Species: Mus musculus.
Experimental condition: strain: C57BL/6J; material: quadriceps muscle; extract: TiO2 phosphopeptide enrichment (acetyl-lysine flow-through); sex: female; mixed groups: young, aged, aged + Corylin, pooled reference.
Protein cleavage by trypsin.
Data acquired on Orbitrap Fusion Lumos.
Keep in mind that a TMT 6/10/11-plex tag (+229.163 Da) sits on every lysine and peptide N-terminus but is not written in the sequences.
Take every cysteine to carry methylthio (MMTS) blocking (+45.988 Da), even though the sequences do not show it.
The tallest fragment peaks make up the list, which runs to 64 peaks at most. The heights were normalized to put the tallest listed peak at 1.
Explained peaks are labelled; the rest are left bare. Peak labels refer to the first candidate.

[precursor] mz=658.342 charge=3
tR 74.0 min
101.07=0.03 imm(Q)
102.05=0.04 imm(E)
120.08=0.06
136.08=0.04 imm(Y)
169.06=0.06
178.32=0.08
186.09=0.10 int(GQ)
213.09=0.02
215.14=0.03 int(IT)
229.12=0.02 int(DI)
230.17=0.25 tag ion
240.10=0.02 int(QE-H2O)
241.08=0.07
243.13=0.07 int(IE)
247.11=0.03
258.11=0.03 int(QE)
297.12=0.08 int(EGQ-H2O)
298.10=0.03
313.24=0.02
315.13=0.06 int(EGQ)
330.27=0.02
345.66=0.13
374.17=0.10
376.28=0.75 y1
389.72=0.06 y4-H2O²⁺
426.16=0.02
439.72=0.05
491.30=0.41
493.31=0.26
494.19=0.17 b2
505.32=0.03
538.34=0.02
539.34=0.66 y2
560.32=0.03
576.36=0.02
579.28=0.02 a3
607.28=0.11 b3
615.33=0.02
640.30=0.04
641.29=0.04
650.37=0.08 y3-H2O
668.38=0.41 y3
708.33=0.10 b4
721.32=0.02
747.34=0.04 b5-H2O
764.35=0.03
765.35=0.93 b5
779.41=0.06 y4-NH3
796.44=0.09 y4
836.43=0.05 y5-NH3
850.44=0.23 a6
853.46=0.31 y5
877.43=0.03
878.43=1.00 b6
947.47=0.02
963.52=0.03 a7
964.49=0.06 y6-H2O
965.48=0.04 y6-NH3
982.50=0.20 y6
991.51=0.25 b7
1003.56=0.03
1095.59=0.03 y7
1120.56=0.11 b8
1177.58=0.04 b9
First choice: CDITGLIEGQEYK
Match probability: 99%
Close rivals: none found
Monoisotopic mass: 1972.0051 Da | Bond coverage: 11 of 12 | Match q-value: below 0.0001 | Taxon: Mus musculus